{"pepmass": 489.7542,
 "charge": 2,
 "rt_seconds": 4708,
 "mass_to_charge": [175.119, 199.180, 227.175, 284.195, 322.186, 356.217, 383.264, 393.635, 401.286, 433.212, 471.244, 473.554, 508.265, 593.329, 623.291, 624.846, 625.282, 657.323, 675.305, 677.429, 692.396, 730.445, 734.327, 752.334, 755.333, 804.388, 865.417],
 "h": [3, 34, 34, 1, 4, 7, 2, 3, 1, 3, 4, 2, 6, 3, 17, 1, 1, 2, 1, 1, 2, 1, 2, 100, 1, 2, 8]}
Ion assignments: y1 = 175.119; y2 = 322.186; y3 = 508.265; y4 = 623.291; y5 = 752.334; y6 = 865.417; y6^2+ = 433.212; b2 = 227.175; b3 = 356.217; b4 = 471.244; b5 = 657.323; b6 = 804.388; y5-H2O = 734.327; a2 = 199.180
Leading candidate: ILEDWFR
Confidence: confident
PTMs: none; Monoisotopic mass: 977.4971 Da; Error: -3.3 ppm; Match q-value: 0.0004; Observed mass: 977.494 Da

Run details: Peptides were produced with trypsin as the protease. Fragmentation was carried out by CID, with LTQ Orbitrap Velos as the instrument.